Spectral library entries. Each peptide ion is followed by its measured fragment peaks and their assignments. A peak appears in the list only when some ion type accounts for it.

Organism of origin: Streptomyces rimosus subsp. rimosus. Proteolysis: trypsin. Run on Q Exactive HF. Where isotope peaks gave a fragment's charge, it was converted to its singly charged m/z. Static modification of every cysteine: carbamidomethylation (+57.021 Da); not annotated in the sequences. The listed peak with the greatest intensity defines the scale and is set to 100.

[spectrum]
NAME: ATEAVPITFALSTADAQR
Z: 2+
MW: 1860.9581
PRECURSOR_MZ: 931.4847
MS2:
155.08  2 b2-H2O
173.09  8 b2
175.12  8 y1
183.15  4 int. PI-CO
185.13  6 int. AL
201.09  5 int. EA
201.12  2 int. LS
211.14  3 int. PI
284.12  7 b3-H2O
302.13  12 b3
355.16  5 b4-H2O
373.17  23 b4
374.21  6 y3
444.25  3 a5
454.23  5 b5-H2O
472.24  4 b5
748.36  7 y7
861.44  6 y8
914.47  2 y9-H2O
1079.55  6 y10
1180.60  13 y11
1390.73  100 y13
Certainty: 99%

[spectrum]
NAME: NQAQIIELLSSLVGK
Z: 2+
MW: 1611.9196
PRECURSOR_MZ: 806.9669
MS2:
129.10  8 y1-H2O
147.11  5 y1
200.10  14 int. QA
204.13  25 y2
215.11  4 a2
226.08  42 b2-NH3
242.15  4 int. QI
243.11  100 b2
243.13  5 int. IE
288.16  5 int. LSS
296.13  5 b3-H2O
297.12  18 b3-NH3
303.20  17 y3
313.19  8 int. AQI
314.15  54 b3
356.22  11 int. IIE
416.29  9 y4
425.18  12 b4-NH3
442.20  30 b4
469.30  9 int. IIEL
503.32  14 y5
538.26  7 b5-NH3
555.29  16 b5
590.35  31 y6
703.44  20 y7
816.52  19 y8
910.51  5 b8
945.56  37 y9
1058.65  63 y10
1171.73  34 y11
1282.77  9 y12-NH3
1299.79  19 y12
1370.83  29 y13
Certainty: 99%

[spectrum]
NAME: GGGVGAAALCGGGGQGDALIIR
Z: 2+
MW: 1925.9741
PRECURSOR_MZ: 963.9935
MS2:
172.07  3 b3
175.12  13 y1
200.10  3 int. GAA
214.12  2 int. GGV
243.15  9 a4
271.14  11 b4
285.16  2 int. GVGA
288.20  11 y2
328.17  3 b5
381.19  7 b6-H2O
399.20  6 b6
401.29  10 y3
452.23  16 b7-H2O
470.24  10 b7
513.28  9 a8
523.26  15 b8-H2O
541.28  10 b8
585.41  30 y5
626.37  2 a9
636.35  7 b9-H2O
654.36  5 b9
757.46  11 y7
796.38  2 b10-H2O
885.52  4 y8
942.54  10 y9
999.56  13 y10
1056.58  19 y11
1113.60  67 y12
1255.63  3 y13-H2O
1256.61  6 y13-NH3
1273.63  100 y13
1369.69  2 y14-NH3
1386.72  63 y14
1457.75  58 y15
1528.79  35 y16
1599.83  6 y17
1656.85  16 y18
Certainty: 99%